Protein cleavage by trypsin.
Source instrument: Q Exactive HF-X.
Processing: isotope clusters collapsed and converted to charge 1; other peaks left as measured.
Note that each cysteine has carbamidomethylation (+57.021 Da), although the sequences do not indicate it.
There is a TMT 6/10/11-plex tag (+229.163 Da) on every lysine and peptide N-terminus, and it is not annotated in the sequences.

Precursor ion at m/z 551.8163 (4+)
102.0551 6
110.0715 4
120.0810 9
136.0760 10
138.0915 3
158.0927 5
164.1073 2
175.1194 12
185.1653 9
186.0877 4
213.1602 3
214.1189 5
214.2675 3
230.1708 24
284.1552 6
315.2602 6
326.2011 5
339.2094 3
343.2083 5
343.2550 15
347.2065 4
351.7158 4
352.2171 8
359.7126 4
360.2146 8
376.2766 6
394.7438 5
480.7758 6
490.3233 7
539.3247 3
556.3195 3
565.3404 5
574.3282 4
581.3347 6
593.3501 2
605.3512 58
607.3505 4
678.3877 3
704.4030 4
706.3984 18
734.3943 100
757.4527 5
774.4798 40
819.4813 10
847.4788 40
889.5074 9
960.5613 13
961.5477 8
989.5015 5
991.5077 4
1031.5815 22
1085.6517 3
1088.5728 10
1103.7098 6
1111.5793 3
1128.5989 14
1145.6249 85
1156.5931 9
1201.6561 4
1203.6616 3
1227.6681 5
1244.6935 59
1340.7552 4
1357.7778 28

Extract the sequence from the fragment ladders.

The neutral mass of the precursor (m/z 551.8163, 4+) is 2203.236 Da.

The y-ion series, read from the C-terminus, with a start of 19.018 (water plus a proton):
y1 175.1194: +156.1016 = R
y(n) 774.4798: +599.3604 = residues not identified by this step
y(n) 889.5074: +115.0276 = D
y(n) 1031.5815: +142.0741 = maybe A + A
y(n) 1145.6249: +114.0434 = N
y(n) 1357.7778: +212.1529 = a gap that may be L/I + V (this step gives no order)
The last y ion falls 846.47 short of MH+, which corresponds to residues not identified by this step

Starting from a proton (1.007), the b series reads from the N-terminus:
b1 343.2550: +342.2477 = L/I with the terminal +229.16
b2 490.3233: +147.0683 = F
b3 605.3512: +115.0279 = D
b4 734.3943: +129.0431 = E
b5 847.4788: +113.0845 = L/I
b6 960.5613: +113.0825 = L/I

The complement of y 1145.6249 lies 99.06 from b 960.5613: V

Together the steps give LFDELLVN[142.0741 Da]D[599.3604 Da]R, with each open stretch written as its mass. Any L could be I.

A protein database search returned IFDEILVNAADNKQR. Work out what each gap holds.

The gap of 142.0741 is AA, calculated 142.074.
The gap of 599.3604 is NK[+229.1629]Q, calculated 599.359.
Its calculated mass is 2203.237 Da, and the precursor gives 2203.236.

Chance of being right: 0.99
Peak annotations:
  102.0551 Imm-E
  120.0810 Imm-F
  158.0927 y1-NH3
  175.1194 y1
  185.1653 int. LV-CO
  186.0877 int. NA
  213.1602 int. LV
  214.1189 int. VN
  230.1708 cleaved tag
  315.2602 a1
  343.2550 b1
  480.7758 y6 2+
  490.3233 b2
  605.3512 b3
  706.3984 a4
  734.3943 b4
  757.4527 y4-NH3
  774.4798 y4
  819.4813 a5
  847.4788 b5
  889.5074 y5
  960.5613 b6
  1031.5815 y7
  1128.5989 y8-NH3
  1145.6249 y8
  1340.7552 y10-NH3
  1357.7778 y10